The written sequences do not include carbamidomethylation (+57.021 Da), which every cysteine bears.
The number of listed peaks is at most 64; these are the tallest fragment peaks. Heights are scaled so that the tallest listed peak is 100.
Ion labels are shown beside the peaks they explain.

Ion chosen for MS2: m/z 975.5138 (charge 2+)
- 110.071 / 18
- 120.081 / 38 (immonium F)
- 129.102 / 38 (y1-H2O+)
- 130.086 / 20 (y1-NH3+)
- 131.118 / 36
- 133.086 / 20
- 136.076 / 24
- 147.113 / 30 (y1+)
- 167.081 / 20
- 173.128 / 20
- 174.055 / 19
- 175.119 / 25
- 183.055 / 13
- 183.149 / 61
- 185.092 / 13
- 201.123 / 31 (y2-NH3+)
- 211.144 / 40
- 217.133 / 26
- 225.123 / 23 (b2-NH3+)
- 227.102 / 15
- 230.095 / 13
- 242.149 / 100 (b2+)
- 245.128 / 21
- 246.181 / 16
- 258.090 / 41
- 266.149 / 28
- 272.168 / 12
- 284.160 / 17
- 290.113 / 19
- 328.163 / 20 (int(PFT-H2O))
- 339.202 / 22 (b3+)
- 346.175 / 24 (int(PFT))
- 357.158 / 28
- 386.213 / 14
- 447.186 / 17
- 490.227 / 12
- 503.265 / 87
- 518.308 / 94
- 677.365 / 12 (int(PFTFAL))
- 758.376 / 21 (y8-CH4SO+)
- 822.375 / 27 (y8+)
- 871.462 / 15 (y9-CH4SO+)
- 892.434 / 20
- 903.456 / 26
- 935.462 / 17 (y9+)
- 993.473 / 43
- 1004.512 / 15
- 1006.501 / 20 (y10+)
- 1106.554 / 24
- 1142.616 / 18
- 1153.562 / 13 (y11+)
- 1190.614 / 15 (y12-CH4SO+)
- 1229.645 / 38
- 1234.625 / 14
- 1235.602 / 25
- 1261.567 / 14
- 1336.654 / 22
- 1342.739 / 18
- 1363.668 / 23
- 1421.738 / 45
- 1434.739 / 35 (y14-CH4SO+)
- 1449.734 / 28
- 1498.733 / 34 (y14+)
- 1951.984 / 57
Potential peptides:
1) LQPLPFTFALSGM(ox)ANQAK [high]
Precursor error: +2.6 ppm
Cleavages seen: 8 of 17
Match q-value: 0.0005
Precursor neutral mass: 1949.013 Da
Order not shown by the fragments: L1-Q2, P5-T7, S11-A17

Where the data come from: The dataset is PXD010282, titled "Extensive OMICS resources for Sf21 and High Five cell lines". Organisms in this study: Spodoptera frugiperda and Trichoplusia ni. Sample details: strain: Sf21; material: cells; extract: tryptic peptides, high pH reversed-phase prefractionated; method: MaxQuant Andromeda peak list, HCD FTMS. The peptides result from digestion with trypsin. Multiply charged fragments may be listed at their singly charged m/z, since the data were charge-deconvoluted.